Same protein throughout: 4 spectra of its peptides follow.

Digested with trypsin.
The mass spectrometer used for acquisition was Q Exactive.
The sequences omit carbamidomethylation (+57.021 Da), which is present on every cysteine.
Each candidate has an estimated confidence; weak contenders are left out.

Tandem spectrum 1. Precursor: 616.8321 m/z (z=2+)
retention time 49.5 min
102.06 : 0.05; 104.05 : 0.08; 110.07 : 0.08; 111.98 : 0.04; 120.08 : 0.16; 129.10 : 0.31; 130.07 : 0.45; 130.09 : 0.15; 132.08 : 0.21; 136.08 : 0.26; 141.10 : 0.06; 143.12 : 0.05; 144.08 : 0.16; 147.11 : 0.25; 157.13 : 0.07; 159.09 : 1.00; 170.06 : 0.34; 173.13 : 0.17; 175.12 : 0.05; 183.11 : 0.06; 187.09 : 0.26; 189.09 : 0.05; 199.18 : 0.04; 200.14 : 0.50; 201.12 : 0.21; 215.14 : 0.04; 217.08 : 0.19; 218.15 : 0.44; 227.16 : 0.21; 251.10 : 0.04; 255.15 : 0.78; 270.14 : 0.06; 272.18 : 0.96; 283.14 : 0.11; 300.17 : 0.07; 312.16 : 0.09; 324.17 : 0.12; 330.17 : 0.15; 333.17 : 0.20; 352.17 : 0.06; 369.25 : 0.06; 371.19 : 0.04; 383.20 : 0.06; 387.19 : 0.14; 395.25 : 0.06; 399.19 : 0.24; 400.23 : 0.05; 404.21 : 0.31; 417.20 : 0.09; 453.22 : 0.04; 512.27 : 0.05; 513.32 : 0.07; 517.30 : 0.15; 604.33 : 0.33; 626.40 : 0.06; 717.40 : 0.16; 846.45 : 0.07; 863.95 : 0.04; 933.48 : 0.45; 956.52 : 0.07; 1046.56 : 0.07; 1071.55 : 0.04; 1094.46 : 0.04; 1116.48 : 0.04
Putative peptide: WLSEISIADAK - confident
Assigned peaks:
102.06 : 0.05 Imm-E; 104.05 : 0.08 ?; 110.07 : 0.08 ?; 111.98 : 0.04 ?; 120.08 : 0.16 ?; 129.10 : 0.31 y1-H2O; 130.07 : 0.45 ?; 130.09 : 0.15 y1-NH3; 132.08 : 0.21 ?; 136.08 : 0.26 ?; 141.10 : 0.06 ?; 143.12 : 0.05 ?; 144.08 : 0.16 ?; 147.11 : 0.25 y1; 157.13 : 0.07 ?; 159.09 : 1.00 Imm-W; 170.06 : 0.34 ?; 173.13 : 0.17 ?; 175.12 : 0.05 ?; 183.11 : 0.06 ?; 187.09 : 0.26 ?; 189.09 : 0.05 SE-CO internal; 199.18 : 0.04 ?; 200.14 : 0.50 ?; 201.12 : 0.21 y2-NH3; 215.14 : 0.04 ?; 217.08 : 0.19 SE internal; 218.15 : 0.44 y2; 227.16 : 0.21 ?; 251.10 : 0.04 ?; 255.15 : 0.78 ?; 270.14 : 0.06 ?; 272.18 : 0.96 a2; 283.14 : 0.11 ?; 300.17 : 0.07 b2; 312.16 : 0.09 ?; 324.17 : 0.12 ?; 330.17 : 0.15 LSE internal; 333.17 : 0.20 y3; 352.17 : 0.06 ?; 369.25 : 0.06 ?; 371.19 : 0.04 IADA internal; 383.20 : 0.06 ?; 387.19 : 0.14 y4-NH3; 395.25 : 0.06 ?; 399.19 : 0.24 ?; 400.23 : 0.05 ?; 404.21 : 0.31 y4; 417.20 : 0.09 SEIS internal; 453.22 : 0.04 ?; 512.27 : 0.05 ?; 513.32 : 0.07 ?; 517.30 : 0.15 y5; 604.33 : 0.33 y6; 626.40 : 0.06 ?; 717.40 : 0.16 y7; 846.45 : 0.07 y8; 863.95 : 0.04 ?; 933.48 : 0.45 y9; 956.52 : 0.07 ?; 1046.56 : 0.07 y10; 1071.55 : 0.04 ?; 1094.46 : 0.04 ?; 1116.48 : 0.04 ?

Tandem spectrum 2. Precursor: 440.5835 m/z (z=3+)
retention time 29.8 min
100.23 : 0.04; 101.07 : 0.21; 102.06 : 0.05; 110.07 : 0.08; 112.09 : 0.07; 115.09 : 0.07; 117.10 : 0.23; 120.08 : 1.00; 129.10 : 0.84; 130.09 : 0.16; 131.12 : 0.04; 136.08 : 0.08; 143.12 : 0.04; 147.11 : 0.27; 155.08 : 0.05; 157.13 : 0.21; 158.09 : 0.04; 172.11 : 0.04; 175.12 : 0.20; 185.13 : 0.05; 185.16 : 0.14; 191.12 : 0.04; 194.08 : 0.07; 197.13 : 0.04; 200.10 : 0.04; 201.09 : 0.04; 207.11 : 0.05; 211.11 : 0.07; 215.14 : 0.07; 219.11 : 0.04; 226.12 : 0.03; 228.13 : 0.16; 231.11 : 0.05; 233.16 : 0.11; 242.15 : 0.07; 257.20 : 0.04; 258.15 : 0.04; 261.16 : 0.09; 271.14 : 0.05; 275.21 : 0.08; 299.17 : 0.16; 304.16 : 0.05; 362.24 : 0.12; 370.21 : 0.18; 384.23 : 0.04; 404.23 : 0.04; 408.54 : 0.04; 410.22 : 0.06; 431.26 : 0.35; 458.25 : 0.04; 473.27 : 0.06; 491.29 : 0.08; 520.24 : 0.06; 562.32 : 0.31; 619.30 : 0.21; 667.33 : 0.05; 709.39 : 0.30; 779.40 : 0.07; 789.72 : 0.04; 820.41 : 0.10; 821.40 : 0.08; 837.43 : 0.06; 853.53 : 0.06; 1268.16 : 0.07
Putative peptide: VQAAIQFAESKK - confident
Assigned peaks:
100.23 : 0.04 ?; 101.07 : 0.21 Imm-Q; 102.06 : 0.05 Imm-E; 110.07 : 0.08 ?; 112.09 : 0.07 ?; 115.09 : 0.07 ?; 117.10 : 0.23 ?; 120.08 : 1.00 Imm-F; 129.10 : 0.84 y1-H2O; 130.09 : 0.16 y1-NH3; 131.12 : 0.04 ?; 136.08 : 0.08 ?; 143.12 : 0.04 ?; 147.11 : 0.27 y1; 155.08 : 0.05 ?; 157.13 : 0.21 AI-CO internal; 158.09 : 0.04 ?; 172.11 : 0.04 ?; 175.12 : 0.20 ?; 185.13 : 0.05 AI internal; 185.16 : 0.14 ?; 191.12 : 0.04 FA-CO internal; 194.08 : 0.07 ?; 197.13 : 0.04 ?; 200.10 : 0.04 QA internal; 201.09 : 0.04 AE internal; 207.11 : 0.05 ?; 211.11 : 0.07 b2-NH3; 215.14 : 0.07 ?; 219.11 : 0.04 FA internal; 226.12 : 0.03 ?; 228.13 : 0.16 b2; 231.11 : 0.05 ?; 233.16 : 0.11 ?; 242.15 : 0.07 IQ internal; 257.20 : 0.04 y2-H2O; 258.15 : 0.04 ?; 261.16 : 0.09 ?; 271.14 : 0.05 QAA internal; 275.21 : 0.08 y2; 299.17 : 0.16 b3; 304.16 : 0.05 ?; 362.24 : 0.12 y3; 370.21 : 0.18 b4; 384.23 : 0.04 QAAI internal; 404.23 : 0.04 ?; 408.54 : 0.04 ?; 410.22 : 0.06 y7-H2O++; 431.26 : 0.35 ?; 458.25 : 0.04 ?; 473.27 : 0.06 y4-H2O; 491.29 : 0.08 y4; 520.24 : 0.06 ?; 562.32 : 0.31 y5; 619.30 : 0.21 ?; 667.33 : 0.05 ?; 709.39 : 0.30 y6; 779.40 : 0.07 ?; 789.72 : 0.04 ?; 820.41 : 0.10 y7-NH3; 821.40 : 0.08 ?; 837.43 : 0.06 y7; 853.53 : 0.06 ?; 1268.16 : 0.07 ?

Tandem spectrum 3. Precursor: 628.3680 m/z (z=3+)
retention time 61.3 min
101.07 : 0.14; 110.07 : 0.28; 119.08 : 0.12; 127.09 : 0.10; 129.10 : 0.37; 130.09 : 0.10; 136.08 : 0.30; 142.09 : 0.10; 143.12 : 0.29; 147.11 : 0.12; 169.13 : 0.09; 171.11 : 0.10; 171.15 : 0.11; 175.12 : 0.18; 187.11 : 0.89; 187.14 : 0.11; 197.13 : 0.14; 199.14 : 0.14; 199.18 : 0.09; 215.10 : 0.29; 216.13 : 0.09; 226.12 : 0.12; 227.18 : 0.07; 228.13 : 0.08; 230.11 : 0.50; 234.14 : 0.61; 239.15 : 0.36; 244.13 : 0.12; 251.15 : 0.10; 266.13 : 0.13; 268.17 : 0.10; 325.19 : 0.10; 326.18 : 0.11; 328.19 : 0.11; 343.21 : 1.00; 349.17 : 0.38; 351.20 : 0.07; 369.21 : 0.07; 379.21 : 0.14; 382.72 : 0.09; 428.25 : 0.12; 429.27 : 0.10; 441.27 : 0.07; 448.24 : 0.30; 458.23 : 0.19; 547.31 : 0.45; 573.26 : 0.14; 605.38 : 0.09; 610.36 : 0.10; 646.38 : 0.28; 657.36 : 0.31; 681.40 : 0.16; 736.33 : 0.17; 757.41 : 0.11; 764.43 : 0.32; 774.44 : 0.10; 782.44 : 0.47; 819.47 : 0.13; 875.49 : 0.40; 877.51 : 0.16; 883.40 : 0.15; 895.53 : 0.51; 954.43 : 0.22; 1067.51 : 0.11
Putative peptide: GIDKPVATLITQVVVDSK - confident
Assigned peaks:
101.07 : 0.14 Imm-Q; 110.07 : 0.28 ?; 119.08 : 0.12 ?; 127.09 : 0.10 ?; 129.10 : 0.37 y1-H2O; 130.09 : 0.10 y1-NH3; 136.08 : 0.30 ?; 142.09 : 0.10 ?; 143.12 : 0.29 a2; 147.11 : 0.12 y1; 169.13 : 0.09 ?; 171.11 : 0.10 b2; 171.15 : 0.11 ?; 175.12 : 0.18 ?; 187.11 : 0.89 ?; 187.14 : 0.11 ?; 197.13 : 0.14 ?; 199.14 : 0.14 ?; 199.18 : 0.09 ?; 215.10 : 0.29 ?; 216.13 : 0.09 y2-H2O; 226.12 : 0.12 ?; 227.18 : 0.07 ?; 228.13 : 0.08 ?; 230.11 : 0.50 ?; 234.14 : 0.61 y2; 239.15 : 0.36 ?; 244.13 : 0.12 ?; 251.15 : 0.10 ?; 266.13 : 0.13 ?; 268.17 : 0.10 PVA internal; 325.19 : 0.10 ?; 326.18 : 0.11 ?; 328.19 : 0.11 ?; 343.21 : 1.00 ?; 349.17 : 0.38 y3; 351.20 : 0.07 ?; 369.21 : 0.07 PVAT internal; 379.21 : 0.14 y7-NH3++; 382.72 : 0.09 b8-H2O++; 428.25 : 0.12 TQVV internal; 429.27 : 0.10 TLIT internal; 441.27 : 0.07 ?; 448.24 : 0.30 y4; 458.23 : 0.19 ?; 547.31 : 0.45 y5; 573.26 : 0.14 ?; 605.38 : 0.09 ?; 610.36 : 0.10 b6; 646.38 : 0.28 y6; 657.36 : 0.31 ?; 681.40 : 0.16 b7; 736.33 : 0.17 ?; 757.41 : 0.11 y7-NH3; 764.43 : 0.32 b8-H2O; 774.44 : 0.10 y7; 782.44 : 0.47 b8; 819.47 : 0.13 ?; 875.49 : 0.40 y8; 877.51 : 0.16 ?; 883.40 : 0.15 ?; 895.53 : 0.51 b9; 954.43 : 0.22 ?; 1067.51 : 0.11 ?
Looks chimeric with: DVLLIHQIAFYDDPAR [z=3] - 175.12: y1 | 215.10: b2 | 328.19: b3 | 343.21: y3 | 441.27: b4 | 458.23: y4 | 573.26: y5 | 736.33: y6 | 819.47: b7 | 883.40: y7 | 954.43: y8

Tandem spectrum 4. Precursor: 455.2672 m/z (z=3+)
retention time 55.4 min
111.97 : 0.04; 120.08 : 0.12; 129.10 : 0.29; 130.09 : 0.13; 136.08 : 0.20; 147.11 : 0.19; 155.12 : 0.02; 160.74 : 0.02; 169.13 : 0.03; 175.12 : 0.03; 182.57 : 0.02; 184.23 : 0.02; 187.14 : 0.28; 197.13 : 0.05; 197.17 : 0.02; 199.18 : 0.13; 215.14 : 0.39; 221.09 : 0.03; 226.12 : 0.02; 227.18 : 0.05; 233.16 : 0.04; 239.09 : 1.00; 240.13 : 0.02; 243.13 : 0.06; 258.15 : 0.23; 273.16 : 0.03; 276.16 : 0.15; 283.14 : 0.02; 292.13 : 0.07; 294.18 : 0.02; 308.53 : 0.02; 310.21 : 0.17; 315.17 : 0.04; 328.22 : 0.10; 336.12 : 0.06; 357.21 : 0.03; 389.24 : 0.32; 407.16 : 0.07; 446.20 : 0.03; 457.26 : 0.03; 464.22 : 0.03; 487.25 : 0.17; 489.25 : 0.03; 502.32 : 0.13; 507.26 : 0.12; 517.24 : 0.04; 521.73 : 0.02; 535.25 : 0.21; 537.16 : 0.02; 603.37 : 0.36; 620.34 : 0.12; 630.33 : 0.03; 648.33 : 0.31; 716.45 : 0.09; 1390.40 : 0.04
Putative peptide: KDGYALITLLEK - confident
Assigned peaks:
111.97 : 0.04 ?; 120.08 : 0.12 ?; 129.10 : 0.29 y1-H2O; 130.09 : 0.13 y1-NH3; 136.08 : 0.20 Imm-Y; 147.11 : 0.19 y1; 155.12 : 0.02 ?; 160.74 : 0.02 ?; 169.13 : 0.03 ?; 175.12 : 0.03 ?; 182.57 : 0.02 ?; 184.23 : 0.02 ?; 187.14 : 0.28 ?; 197.13 : 0.05 ?; 197.17 : 0.02 ?; 199.18 : 0.13 ?; 215.14 : 0.39 ?; 221.09 : 0.03 ?; 226.12 : 0.02 b2-H2O; 227.18 : 0.05 ?; 233.16 : 0.04 ?; 239.09 : 1.00 ?; 240.13 : 0.02 ?; 243.13 : 0.06 ?; 258.15 : 0.23 y2-H2O; 273.16 : 0.03 a3; 276.16 : 0.15 y2; 283.14 : 0.02 b3-H2O; 292.13 : 0.07 GYA internal; 294.18 : 0.02 ?; 308.53 : 0.02 ?; 310.21 : 0.17 LIT-H2O internal; 315.17 : 0.04 ?; 328.22 : 0.10 LIT internal; 336.12 : 0.06 DGY internal; 357.21 : 0.03 ?; 389.24 : 0.32 y3; 407.16 : 0.07 DGYA internal; 446.20 : 0.03 b4-H2O; 457.26 : 0.03 ?; 464.22 : 0.03 b4; 487.25 : 0.17 ?; 489.25 : 0.03 ?; 502.32 : 0.13 y4; 507.26 : 0.12 a5; 517.24 : 0.04 b5-H2O; 521.73 : 0.02 ?; 535.25 : 0.21 b5; 537.16 : 0.02 ?; 603.37 : 0.36 y5; 620.34 : 0.12 a6; 630.33 : 0.03 b6-H2O; 648.33 : 0.31 b6; 716.45 : 0.09 y6; 1390.40 : 0.04 ?

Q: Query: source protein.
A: Carbamate kinase (arcC, S6A0G4, Treponema pedis).

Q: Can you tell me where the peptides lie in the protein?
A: GIDKPVATLITQVVVDSK (101-118), WLSEISIADAK (246-256), VQAAIQFAESKK (273-284), KDGYALITLLEK (284-295).

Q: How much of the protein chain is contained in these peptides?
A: 52 of 310 residues, which is 17%.